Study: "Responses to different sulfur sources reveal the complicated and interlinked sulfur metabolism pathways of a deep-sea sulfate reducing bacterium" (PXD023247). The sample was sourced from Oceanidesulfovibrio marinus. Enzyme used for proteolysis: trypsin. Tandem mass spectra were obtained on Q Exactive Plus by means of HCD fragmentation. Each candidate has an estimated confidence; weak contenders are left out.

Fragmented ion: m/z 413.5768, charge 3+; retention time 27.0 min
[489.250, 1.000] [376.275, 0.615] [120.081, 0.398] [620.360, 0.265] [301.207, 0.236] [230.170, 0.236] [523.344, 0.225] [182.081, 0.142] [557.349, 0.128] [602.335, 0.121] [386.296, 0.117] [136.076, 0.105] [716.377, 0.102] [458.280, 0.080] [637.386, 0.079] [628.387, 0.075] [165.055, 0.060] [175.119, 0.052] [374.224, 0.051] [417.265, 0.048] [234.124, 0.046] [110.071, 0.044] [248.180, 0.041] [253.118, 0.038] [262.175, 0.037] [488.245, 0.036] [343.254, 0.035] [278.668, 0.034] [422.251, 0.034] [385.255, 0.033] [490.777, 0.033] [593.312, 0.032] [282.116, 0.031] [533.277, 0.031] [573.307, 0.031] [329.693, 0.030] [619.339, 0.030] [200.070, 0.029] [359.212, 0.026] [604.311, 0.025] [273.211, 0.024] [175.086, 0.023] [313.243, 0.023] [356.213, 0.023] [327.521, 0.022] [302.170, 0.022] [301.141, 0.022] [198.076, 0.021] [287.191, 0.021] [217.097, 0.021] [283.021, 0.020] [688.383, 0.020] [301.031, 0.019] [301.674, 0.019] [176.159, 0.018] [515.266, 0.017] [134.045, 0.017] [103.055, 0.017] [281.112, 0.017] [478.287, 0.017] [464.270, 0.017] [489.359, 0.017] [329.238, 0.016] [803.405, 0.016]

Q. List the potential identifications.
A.
  [TMT6plex]-GSDINFK[TMT6plex] (firm)

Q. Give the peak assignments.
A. 120.081 (F immonium), 230.170 (tag ion), 262.175 (y2(2+)), 287.191 (b1), 356.213 (b2-H2O), 374.224 (b2), 376.275 (y1), 489.250 (b3), 523.344 (y2), 602.335 (b4), 620.360 (y3-NH3), 637.386 (y3), 688.383 (a5), 716.377 (b5)

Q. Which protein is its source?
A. Amphi-Trp domain-containing protein (DQK91_12525, A0A6P1ZEZ3), residues 2 to 8.